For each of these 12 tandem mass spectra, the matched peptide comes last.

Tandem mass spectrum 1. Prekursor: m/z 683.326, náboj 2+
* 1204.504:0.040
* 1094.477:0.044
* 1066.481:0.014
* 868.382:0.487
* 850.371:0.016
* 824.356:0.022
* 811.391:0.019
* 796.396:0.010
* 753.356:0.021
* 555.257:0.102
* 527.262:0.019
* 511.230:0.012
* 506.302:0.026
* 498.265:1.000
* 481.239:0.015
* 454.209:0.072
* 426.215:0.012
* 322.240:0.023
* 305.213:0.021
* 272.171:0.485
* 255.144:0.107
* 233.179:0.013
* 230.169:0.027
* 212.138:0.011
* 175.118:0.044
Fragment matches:
y1 +R: 175.118
y2 +P: 272.171
y4 +PE: 498.265
y7 +PTD: 811.391
b1 +[+304.2071]-C[+45.9877]: 454.209
b2 +T: 555.257
b4 +PT: 753.356
b5 +D: 868.382
b7 +PE: 1094.477
y2-NH3: 255.144
y4-NH3: 481.239
b5-H2O: 850.371
a1: 426.215
a2: 527.262
a7: 1066.481
intact tag: 305.213
Call: [+304.2071]-C[+45.9877]TPTDPEPR
How sure: 0.90
Could also be: none
Protein: Alpha-1-syntrophin (Snta1, Q61234)
Position in protein: 220-228
Protein's organism: Mus musculus

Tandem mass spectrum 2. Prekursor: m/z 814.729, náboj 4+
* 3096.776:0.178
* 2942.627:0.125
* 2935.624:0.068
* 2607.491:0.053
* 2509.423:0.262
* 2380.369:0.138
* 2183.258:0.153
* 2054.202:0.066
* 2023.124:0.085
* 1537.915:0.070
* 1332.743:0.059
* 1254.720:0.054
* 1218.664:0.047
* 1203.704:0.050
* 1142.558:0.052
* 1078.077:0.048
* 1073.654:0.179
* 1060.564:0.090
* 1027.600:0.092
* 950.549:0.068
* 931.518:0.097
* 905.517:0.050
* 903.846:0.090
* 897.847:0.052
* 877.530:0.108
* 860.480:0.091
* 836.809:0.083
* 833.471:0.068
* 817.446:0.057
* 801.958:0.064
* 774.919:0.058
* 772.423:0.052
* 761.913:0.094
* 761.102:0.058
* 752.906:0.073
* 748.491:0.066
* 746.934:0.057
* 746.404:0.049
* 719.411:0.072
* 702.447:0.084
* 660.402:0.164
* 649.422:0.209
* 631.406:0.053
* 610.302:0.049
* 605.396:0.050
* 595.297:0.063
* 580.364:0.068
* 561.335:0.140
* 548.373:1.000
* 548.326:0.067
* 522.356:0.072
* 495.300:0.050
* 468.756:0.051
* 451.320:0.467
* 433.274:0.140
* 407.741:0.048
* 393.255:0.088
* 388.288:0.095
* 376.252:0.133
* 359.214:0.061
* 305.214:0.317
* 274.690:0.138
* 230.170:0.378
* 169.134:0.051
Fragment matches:
y1 +K[+304.2071]: 451.320
y2 +P: 548.373
y2++: 274.690
y3 +T: 649.422
y4 +V: 748.491
y5 +E: 877.530
y7 +PV: 1073.654
b1 +[+304.2071]-Q: 433.274
b2 +Q: 561.335
b3 +V: 660.402
b5 +AE: 860.480
b6 +A: 931.518
b7 +E: 1060.564
b8++ +K[+304.2071]: 746.934
b10 +K[+304.2071]E: 2054.202
b10++: 1027.600
b11 +E: 2183.258
b14++ +PVE: 1254.720
b14+++: 836.809
b15 +V: 2607.491
y3-H2O: 631.406
intact tag: 305.214
Call: [+304.2071]-QQVAEAEK[+304.2071]K[+304.2071]EEPVEVTPK[+304.2071]
How sure: 0.99
Could also be: none
Chemical formula: C120[13C]28H247N27[15N]8O44
Bonds covered: 14 of 17
Protein: Surfeit locus protein 6 (Surf6, P70279)
Position in protein: 164-181
Protein's organism: Mus musculus
Residues the ladder does not order: A4-E5, K9-E10, P12-V13

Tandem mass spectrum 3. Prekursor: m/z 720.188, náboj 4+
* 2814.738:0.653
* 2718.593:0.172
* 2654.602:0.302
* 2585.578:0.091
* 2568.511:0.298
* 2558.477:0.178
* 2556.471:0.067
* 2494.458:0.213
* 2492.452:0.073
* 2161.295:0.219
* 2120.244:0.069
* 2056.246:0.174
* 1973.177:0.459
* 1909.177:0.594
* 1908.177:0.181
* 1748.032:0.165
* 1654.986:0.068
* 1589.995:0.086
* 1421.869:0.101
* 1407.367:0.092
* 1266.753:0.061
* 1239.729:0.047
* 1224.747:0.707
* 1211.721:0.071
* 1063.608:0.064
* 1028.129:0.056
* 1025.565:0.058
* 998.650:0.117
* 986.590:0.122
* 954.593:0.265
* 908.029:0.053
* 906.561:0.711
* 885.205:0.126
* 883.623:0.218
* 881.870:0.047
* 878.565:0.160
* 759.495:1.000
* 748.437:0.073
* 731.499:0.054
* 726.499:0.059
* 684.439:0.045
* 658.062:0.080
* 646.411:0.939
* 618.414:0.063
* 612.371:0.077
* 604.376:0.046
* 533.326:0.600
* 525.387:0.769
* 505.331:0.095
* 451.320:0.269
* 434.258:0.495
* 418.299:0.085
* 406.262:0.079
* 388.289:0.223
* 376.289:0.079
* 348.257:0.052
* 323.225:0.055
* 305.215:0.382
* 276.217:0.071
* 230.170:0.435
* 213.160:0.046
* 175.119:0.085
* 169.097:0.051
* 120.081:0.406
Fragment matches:
y1 +K[+304.2071]: 451.320
y2 +K[+304.2071]: 883.623
y3 +D: 998.650
y5 +PE: 1224.747
y9++: 986.590
y9+++: 658.062
b1 +[+304.2071]-E: 434.258
b2 +V: 533.326
b3 +L: 646.411
b4 +L: 759.495
b5 +F: 906.561
y9-CH4SO: 1908.177
y9-CH4SO++: 954.593
b9-CH4SO: 1589.995
a1: 406.262
a2: 505.331
a3: 618.414
a4: 731.499
a5: 878.565
internal-PA: 169.097
internal-VL: 213.160
internal-PAM[+15.9949]K[+304.2071]: 748.437
imm. F: 120.081
intact tag: 305.215
Call: [+304.2071]-EVLLFPAM[+15.9949]K[+304.2071]PEDK[+304.2071]K[+304.2071]
How sure: 0.99
Could also be: none
Chemical formula: C108[13C]28H225N21[15N]8O34S
Bonds covered: 9 of 13
Protein: Lysine--tRNA ligase (Kars1, Q99MN1)
Position in protein: 564-577
Protein's organism: Mus musculus
Residues the ladder does not order: P6-K9, P10-E11

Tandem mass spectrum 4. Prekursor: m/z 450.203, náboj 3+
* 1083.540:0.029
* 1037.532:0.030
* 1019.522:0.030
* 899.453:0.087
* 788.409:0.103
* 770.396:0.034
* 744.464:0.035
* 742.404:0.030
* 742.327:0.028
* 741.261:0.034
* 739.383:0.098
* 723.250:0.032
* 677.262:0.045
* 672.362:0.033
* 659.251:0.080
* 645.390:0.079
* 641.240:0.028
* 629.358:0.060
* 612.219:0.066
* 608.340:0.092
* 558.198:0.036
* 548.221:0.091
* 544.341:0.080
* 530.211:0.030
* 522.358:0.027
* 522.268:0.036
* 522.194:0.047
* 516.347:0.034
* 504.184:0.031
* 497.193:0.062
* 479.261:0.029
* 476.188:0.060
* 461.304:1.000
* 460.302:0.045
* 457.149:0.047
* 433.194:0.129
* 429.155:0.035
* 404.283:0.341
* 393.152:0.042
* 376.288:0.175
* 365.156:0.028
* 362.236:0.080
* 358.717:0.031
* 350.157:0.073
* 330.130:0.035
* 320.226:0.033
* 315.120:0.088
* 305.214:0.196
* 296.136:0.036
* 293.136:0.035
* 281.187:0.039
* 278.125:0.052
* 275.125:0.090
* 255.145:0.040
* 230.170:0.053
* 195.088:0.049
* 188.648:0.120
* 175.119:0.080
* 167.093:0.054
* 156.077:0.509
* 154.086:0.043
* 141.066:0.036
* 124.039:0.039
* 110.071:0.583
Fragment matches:
y1 +H: 156.077
y2 +H: 293.136
y3 +G: 350.157
y4 +M[+15.9949]: 497.193
y5 +D: 612.219
y6 +E: 741.261
b1 +[+304.2071]-V: 404.283
b2 +G: 461.304
b3 +M[+15.9949]: 608.340
y2-H2O: 275.125
y4-CH4SO: 433.194
y5-CH4SO: 548.221
y6-CH4SO: 677.262
y6-H2O: 723.250
b3-CH4SO: 544.341
b5-CH4SO: 788.409
a1: 376.288
internal-GH-CO: 167.093
internal-GH: 195.088
internal-DM[+15.9949]GH: 457.149
imm. H: 110.071
intact tag: 305.214
Call: [+304.2071]-VGM[+15.9949]EDM[+15.9949]GHH
How sure: 0.99
Could also be: none
Chemical formula: C48[13C]7H86N14[15N]2O19S2
Bonds covered: 8 of 8
Protein: Tubulointerstitial nephritis antigen-like (Tinagl1, Q99JR5)
Position in protein: 458-466
Protein's organism: Mus musculus
Residues the ladder does not order: none

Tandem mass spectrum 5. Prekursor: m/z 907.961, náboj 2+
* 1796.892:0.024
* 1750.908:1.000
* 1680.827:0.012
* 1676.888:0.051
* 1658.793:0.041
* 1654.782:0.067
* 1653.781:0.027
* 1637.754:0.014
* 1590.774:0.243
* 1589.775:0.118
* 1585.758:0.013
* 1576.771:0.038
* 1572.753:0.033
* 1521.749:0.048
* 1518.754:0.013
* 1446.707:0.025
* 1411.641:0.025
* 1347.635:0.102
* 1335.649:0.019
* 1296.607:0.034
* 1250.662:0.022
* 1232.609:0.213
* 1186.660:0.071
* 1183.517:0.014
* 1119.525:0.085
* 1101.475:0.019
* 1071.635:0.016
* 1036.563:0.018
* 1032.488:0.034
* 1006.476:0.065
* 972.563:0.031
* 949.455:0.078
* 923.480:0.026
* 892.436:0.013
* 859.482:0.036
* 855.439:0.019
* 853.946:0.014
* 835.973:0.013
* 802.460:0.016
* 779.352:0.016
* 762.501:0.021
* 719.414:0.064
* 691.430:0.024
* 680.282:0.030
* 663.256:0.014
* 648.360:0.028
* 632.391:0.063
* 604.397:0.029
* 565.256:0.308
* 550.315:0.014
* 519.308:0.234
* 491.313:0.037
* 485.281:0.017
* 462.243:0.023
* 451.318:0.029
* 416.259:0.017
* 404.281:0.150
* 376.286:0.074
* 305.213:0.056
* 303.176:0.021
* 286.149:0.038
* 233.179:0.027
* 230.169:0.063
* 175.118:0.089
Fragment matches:
y1 +R: 175.118
y2 +Q: 303.176
y3 +I: 416.259
y4 +C[+45.9877]: 565.256
y5 +D: 680.282
y6 +V: 779.352
y7 +L: 892.436
y8 +G: 949.455
y10 +SM[+15.9949]: 1183.517
y11 +I: 1296.607
y12 +D: 1411.641
b1 +[+304.2071]-V: 404.281
b2 +D: 519.308
b3 +I: 632.391
b6 +SM[+15.9949]G: 923.480
b7 +L: 1036.563
b9 +VD: 1250.662
y2-NH3: 286.149
y5-NH3: 663.256
y9-CH4SO: 1032.488
y10-CH4SO: 1119.525
y11-CH4SO: 1232.609
y12-CH4SO: 1347.635
b5-CH4SO: 802.460
b6-CH4SO: 859.482
b7-CH4SO: 972.563
b8-CH4SO: 1071.635
b9-CH4SO: 1186.660
b10-CH4SO: 1335.649
a1: 376.286
a2: 491.313
a3: 604.397
intact tag: 305.213
Call: [+304.2071]-VDISM[+15.9949]GLVDC[+45.9877]IQR
How sure: 0.90
Could also be: none
Protein: Carnitine O-palmitoyltransferase 1, muscle isoform (Cpt1b, Q924X2)
Position in protein: 77-89
Protein's organism: Mus musculus

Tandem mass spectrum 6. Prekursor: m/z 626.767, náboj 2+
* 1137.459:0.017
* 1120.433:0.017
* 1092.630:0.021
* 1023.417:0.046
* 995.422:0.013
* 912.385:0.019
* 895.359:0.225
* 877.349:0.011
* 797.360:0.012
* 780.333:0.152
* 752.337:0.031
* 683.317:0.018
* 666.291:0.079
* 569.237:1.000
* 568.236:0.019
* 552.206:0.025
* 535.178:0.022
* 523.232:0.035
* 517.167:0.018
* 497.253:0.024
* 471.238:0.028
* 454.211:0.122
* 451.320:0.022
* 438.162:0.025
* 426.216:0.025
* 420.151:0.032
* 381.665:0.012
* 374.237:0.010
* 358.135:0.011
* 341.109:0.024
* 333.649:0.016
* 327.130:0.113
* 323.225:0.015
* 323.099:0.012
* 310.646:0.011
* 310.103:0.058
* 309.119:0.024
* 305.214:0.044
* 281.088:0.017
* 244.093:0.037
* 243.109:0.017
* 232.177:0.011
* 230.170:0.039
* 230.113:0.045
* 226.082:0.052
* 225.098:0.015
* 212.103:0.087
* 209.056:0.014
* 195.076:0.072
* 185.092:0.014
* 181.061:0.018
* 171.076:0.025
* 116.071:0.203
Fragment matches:
y1 +P: 116.071
y2 +N: 230.113
b1 +[+304.2071]-C[+45.9877]: 454.211
b2 +D: 569.237
b3 +P: 666.291
b4 +N: 780.333
b5 +D: 895.359
b6 +Q: 1023.417
b7 +N: 1137.459
y2-H2O: 212.103
b5-H2O: 877.349
b7-NH3: 1120.433
a1: 426.216
a4: 752.337
a6: 995.422
internal-QN: 243.109
internal-DQ: 244.093
internal-DPN: 327.130
internal-NDQ: 358.135
intact tag: 305.214
Call: [+304.2071]-C[+45.9877]DPNDQNP
How sure: 0.90
Could also be: none
Protein: Sorbitol dehydrogenase (Sord, Q64442)
Position in protein: 350-357
Protein's organism: Mus musculus

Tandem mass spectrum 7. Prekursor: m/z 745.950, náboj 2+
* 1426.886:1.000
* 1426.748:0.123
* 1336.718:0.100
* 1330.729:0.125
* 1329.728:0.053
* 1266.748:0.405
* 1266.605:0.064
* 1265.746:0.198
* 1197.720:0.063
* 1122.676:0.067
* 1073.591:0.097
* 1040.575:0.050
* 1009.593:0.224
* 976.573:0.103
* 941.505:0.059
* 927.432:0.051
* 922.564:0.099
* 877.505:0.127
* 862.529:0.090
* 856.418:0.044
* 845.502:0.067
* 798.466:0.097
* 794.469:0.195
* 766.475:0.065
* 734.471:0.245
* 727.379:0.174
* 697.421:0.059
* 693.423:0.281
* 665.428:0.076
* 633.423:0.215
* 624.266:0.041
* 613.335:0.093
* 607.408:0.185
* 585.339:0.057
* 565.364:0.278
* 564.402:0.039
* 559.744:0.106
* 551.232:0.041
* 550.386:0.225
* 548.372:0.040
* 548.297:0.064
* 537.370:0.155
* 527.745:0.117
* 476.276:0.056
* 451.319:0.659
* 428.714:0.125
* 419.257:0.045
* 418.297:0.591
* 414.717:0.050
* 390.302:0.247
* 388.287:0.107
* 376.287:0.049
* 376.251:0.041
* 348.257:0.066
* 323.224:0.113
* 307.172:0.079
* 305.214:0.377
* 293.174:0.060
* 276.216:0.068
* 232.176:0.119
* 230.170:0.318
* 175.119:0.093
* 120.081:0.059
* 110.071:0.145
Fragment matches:
y1 +K[+304.2071]: 451.319
y2 +V: 550.386
y3 +M[+15.9949]: 697.421
y4 +T: 798.466
y6 +FQ: 1073.591
b1 +[+304.2071]-L: 418.297
b2 +F: 565.364
b3 +Q: 693.423
b4 +T: 794.469
b5 +M[+15.9949]: 941.505
b6 +V: 1040.575
y3-CH4SO: 633.423
y4-CH4SO: 734.471
y5-CH4SO: 862.529
y6-CH4SO: 1009.593
b5-CH4SO: 877.505
b6-CH4SO: 976.573
a1: 390.302
a2: 537.370
a3: 665.428
a4: 766.475
imm. F: 120.081
intact tag: 305.214
Call: [+304.2071]-LFQTM[+15.9949]VK[+304.2071]
How sure: 0.99
Could also be: none
Chemical formula: C56[13C]14H117N11[15N]4O17S
Bonds covered: 6 of 6
Protein: Plasminogen activator inhibitor 1 (Serpine1, P22777)
Position in protein: 139-145
Protein's organism: Mus musculus
Residues the ladder does not order: none

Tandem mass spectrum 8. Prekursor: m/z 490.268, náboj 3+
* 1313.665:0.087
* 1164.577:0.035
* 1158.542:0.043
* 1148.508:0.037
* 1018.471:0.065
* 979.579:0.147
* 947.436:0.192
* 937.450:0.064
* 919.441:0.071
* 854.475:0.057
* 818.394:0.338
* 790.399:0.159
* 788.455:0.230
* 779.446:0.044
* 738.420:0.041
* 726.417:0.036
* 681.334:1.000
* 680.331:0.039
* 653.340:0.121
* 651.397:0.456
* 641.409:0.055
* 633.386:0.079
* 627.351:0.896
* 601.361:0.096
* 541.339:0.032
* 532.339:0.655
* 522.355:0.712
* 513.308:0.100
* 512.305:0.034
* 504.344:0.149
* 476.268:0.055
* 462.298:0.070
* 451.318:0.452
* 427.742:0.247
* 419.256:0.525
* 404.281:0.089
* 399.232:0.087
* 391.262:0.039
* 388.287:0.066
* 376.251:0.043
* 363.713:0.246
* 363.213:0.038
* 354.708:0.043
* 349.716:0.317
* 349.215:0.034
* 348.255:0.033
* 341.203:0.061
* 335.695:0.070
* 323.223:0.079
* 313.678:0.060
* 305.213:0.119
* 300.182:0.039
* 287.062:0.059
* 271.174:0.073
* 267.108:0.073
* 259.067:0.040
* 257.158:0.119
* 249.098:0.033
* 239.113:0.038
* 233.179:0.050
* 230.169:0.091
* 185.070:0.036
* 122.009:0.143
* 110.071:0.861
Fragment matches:
y1 +K[+304.2071]: 451.318
y2 +A: 522.355
y3 +E: 651.397
y4 +H: 788.455
y5 +C[+45.9877]: 937.450
b1 +[+304.2071]-N: 419.256
b2 +I: 532.339
b3 +C[+45.9877]: 681.334
b4 +H: 818.394
b5 +E: 947.436
b6 +A: 1018.471
y3-H2O: 633.386
y5-H2O: 919.441
a1: 391.262
a2: 504.344
a3: 653.340
a4: 790.399
internal-HE-CO: 239.113
internal-HE-H2O: 249.098
internal-C[+45.9877]H-CO: 259.067
internal-HE: 267.108
internal-C[+45.9877]H: 287.062
imm. H: 110.071
intact tag: 305.213
Call: [+304.2071]-NIC[+45.9877]HEAK[+304.2071]
How sure: 0.90
Could also be: none
Protein: Clustered mitochondria protein homolog (Cluh, Q5SW19)
Position in protein: 899-905
Protein's organism: Mus musculus

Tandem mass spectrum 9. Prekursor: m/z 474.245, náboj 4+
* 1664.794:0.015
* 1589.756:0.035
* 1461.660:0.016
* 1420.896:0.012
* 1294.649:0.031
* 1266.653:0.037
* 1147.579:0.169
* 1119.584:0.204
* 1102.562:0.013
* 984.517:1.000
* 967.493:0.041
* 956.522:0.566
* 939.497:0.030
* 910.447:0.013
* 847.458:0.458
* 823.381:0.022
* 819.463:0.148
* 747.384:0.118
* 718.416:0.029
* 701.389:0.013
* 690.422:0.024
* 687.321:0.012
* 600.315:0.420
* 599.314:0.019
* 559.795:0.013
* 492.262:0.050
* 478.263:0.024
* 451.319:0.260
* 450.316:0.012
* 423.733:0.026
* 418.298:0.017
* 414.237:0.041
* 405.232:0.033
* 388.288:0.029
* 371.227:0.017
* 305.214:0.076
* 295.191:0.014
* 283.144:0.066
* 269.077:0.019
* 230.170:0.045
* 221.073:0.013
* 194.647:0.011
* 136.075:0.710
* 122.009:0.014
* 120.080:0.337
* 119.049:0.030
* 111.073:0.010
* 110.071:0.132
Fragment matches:
y1 +K[+304.2071]: 451.319
y2 +C[+45.9877]: 600.315
y3 +F: 747.384
y4 +Y: 910.447
b2++ +[+304.2071]-QR: 295.191
b3 +E: 718.416
b4 +E: 847.458
b5 +H: 984.517
b6 +Y: 1147.579
b7 +F: 1294.649
b3-NH3: 701.389
b5-NH3: 967.493
a3: 690.422
a4: 819.463
a5: 956.522
a6: 1119.584
a7: 1266.653
imm. H: 110.071
imm. F: 120.080
imm. Y: 136.075
intact tag: 305.214
imm. H isotope: 111.073
Call: [+304.2071]-QREEHYFC[+45.9877]K[+304.2071]
How sure: 0.90
Could also be: none
Protein: ADP-ribose glycohydrolase MACROD1 (Macrod1, Q922B1)
Position in protein: 107-115
Protein's organism: Mus musculus

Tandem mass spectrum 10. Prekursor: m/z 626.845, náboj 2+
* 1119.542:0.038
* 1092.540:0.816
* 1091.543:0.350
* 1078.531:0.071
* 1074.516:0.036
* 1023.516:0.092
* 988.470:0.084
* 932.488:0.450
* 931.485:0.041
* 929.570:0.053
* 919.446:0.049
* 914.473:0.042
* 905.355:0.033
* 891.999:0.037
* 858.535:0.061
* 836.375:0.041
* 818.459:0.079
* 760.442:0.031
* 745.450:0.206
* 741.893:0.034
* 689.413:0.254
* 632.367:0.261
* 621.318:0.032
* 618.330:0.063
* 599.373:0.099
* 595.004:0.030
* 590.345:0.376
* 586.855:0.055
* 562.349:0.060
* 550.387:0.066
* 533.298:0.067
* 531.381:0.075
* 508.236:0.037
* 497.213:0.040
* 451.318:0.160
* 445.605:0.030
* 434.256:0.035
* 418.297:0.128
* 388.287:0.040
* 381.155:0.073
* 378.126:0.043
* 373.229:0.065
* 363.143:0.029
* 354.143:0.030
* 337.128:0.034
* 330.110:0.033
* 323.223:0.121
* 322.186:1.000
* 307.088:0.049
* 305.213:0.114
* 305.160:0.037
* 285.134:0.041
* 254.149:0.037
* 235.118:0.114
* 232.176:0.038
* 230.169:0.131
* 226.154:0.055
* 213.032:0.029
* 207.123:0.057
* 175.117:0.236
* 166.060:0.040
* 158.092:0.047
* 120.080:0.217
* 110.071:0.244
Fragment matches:
y1 +R: 175.117
y4 +LAC[+45.9877]: 508.236
y5 +I: 621.318
b3 +[+304.2071]-GGN: 533.298
b4 +V: 632.367
b5 +I: 745.450
b6 +L: 858.535
b7 +A: 929.570
y1-NH3: 158.092
y2-NH3: 307.088
y3-NH3: 378.126
parent-NH3++: 618.330
intact tag: 305.213
Call: [+304.2071]-GGNVILAC[+45.9877]R
How sure: 0.90
Could also be: none
Protein: Retinol dehydrogenase 13 (Rdh13, Q8CEE7)
Position in protein: 62-70
Protein's organism: Mus musculus

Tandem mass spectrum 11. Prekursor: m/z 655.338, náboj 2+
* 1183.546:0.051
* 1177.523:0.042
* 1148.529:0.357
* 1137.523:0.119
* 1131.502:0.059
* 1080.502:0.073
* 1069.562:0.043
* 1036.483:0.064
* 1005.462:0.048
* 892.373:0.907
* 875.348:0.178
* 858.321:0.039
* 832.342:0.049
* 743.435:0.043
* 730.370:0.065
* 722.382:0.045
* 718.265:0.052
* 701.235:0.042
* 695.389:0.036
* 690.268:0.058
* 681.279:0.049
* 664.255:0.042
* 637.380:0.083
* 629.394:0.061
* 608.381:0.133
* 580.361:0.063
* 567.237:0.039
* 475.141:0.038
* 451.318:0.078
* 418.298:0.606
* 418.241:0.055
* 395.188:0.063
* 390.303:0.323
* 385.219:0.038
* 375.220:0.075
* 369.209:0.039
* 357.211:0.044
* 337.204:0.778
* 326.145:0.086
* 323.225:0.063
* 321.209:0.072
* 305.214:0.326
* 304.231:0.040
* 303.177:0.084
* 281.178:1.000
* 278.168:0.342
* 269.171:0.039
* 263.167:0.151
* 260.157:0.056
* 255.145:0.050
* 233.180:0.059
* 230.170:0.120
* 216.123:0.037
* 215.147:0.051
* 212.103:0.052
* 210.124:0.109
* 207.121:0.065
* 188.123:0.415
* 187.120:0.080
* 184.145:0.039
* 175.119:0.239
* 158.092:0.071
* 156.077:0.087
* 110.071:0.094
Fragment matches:
y1 +R: 175.119
y4 +SGV: 418.241
y5 +C[+45.9877]: 567.237
y6 +N: 681.279
y8 +PN: 892.373
b1 +[+304.2071]-I: 418.298
b3 +PN: 629.394
b4 +N: 743.435
b7 +C[+45.9877]SG: 1036.483
y1-NH3: 158.092
y6-NH3: 664.255
y8-NH3: 875.348
a1: 390.303
internal-PNN: 326.145
internal-PNNC[+45.9877]: 475.141
intact tag: 305.214
Call: [+304.2071]-IPNNC[+45.9877]SGVR
How sure: 0.90
Could also be: none

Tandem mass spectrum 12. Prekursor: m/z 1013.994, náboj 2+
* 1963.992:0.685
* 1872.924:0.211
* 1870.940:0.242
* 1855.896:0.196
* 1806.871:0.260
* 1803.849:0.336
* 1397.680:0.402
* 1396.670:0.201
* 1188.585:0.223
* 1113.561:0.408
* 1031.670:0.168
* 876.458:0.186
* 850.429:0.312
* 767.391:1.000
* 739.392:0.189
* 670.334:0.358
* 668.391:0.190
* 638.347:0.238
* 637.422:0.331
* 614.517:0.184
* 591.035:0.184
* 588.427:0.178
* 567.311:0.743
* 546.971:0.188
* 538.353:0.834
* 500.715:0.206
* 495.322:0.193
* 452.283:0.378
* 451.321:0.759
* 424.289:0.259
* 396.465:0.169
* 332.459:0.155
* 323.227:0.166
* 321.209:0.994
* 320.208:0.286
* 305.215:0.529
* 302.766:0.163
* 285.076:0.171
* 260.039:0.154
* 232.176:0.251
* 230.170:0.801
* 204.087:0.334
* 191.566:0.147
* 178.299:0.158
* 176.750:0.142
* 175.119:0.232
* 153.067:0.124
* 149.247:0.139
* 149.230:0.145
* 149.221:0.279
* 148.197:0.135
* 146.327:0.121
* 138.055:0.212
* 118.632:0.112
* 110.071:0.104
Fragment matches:
y1 +K[+304.2071]: 451.321
y2 +S: 538.353
y3 +V: 637.422
y7: 1113.561
b1 +[+304.2071]-F: 452.283
b2 +D: 567.311
b3 +A: 638.347
b4 +E: 767.391
y10-CH4SO: 1396.670
b5-CH4SO: 850.429
a1: 424.289
a4: 739.392
intact tag: 305.215
Call: [+304.2071]-FDAEM[+15.9949]PC[+45.9877]ETVSK[+304.2071]
How sure: 0.90
Could also be: none
Protein: Kinesin-like protein KIF16B (Kif16b, B1AVY7)
Position in protein: 236-247
Protein's organism: Mus musculus

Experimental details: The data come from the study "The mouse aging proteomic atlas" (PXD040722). The sample under study is from Mus musculus. Protease: trypsin. Instrument for these spectra: Orbitrap Fusion Lumos.